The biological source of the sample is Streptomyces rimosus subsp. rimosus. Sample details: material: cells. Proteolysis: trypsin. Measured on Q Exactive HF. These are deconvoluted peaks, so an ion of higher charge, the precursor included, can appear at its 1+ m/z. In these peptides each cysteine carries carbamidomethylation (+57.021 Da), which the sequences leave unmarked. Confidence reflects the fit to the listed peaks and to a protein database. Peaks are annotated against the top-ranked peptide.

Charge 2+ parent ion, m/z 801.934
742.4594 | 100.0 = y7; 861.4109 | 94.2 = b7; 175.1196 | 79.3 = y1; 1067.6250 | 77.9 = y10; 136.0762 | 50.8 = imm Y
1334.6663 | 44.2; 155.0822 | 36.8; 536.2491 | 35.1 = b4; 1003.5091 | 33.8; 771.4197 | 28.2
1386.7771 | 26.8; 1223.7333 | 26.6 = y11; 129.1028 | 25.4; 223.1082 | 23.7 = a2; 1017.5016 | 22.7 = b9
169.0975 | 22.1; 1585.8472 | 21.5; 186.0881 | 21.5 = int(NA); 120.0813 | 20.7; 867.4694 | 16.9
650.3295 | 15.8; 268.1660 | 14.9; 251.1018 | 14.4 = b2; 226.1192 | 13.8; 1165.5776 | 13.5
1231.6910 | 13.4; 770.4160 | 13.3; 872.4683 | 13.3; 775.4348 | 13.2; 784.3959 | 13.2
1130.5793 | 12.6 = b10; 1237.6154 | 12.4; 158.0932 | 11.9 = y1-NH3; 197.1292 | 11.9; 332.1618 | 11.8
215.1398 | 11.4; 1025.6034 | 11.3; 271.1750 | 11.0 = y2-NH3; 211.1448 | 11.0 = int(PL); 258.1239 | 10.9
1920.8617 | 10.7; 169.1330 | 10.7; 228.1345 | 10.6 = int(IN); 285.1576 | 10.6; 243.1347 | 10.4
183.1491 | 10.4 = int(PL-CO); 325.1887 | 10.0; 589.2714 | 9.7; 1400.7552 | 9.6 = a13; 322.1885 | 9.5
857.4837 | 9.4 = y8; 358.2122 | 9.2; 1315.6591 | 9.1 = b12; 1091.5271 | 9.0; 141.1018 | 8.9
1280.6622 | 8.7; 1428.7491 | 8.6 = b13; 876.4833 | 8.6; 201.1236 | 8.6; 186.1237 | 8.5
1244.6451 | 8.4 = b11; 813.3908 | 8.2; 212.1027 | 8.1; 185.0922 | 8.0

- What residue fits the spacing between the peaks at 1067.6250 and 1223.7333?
  Observed 156.1083, residue mass 156.1011, matched to arginine (R).

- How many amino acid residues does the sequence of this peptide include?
  Residue count: 14.

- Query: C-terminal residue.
  R (arginine).

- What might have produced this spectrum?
  SYERPLDGVINALR [secure]

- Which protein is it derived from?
  3-phosphoshikimate 1-carboxyvinyltransferase (aroA1, A0ABY3Z0P3), residues 138 to 151.